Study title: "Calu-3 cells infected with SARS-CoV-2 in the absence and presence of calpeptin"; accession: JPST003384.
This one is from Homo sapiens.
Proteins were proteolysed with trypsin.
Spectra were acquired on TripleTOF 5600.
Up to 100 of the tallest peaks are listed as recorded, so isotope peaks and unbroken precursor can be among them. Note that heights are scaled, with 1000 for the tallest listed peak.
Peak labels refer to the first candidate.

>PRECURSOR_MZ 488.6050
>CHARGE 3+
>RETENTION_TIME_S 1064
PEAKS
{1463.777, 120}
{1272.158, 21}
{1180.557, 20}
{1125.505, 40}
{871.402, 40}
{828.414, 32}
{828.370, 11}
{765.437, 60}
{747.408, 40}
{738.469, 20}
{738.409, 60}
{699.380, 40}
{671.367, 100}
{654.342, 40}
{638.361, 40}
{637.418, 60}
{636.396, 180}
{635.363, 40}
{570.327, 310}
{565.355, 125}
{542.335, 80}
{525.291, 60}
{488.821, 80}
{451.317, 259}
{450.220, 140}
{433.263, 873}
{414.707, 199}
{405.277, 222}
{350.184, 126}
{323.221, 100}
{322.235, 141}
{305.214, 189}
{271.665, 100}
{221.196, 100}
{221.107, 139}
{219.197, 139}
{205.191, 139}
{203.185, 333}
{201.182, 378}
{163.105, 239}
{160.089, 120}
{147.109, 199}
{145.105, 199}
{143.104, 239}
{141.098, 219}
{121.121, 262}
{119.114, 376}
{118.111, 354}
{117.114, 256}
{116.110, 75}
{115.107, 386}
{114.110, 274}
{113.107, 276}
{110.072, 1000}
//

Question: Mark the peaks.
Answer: 451.317 (y(1)) | 565.355 (y(2)) | 636.396 (y(3)) | 765.437 (y(4)) | 433.263 (b(1)) | 570.327 (b(2)) | 699.380 (b(3)) | 350.184 (b(3)++) | 828.414 (b(4)) | 414.707 (b(4)++) | 450.220 (b(5)++) | 405.277 (a(1)) | 542.335 (a(2)) | 671.367 (a(3)) | 110.072 (imm H) | 305.214 (intact tag) | 113.107 (tag reporter) | 114.110 (tag reporter) | 115.107 (tag reporter) | 116.110 (tag reporter) | 117.114 (tag reporter) | 118.111 (tag reporter) | 119.114 (tag reporter) | 121.121 (tag reporter)

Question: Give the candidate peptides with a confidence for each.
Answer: [+304.2054]-QHEEANK[+304.2054] [99%]

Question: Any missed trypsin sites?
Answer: It has none.

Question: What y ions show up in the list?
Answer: y1, y2, y3 and y4.

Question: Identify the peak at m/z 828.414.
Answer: m/z: 828.414 | Ion: b(4) | Description: the first 4 residues (QHEE), charge 1+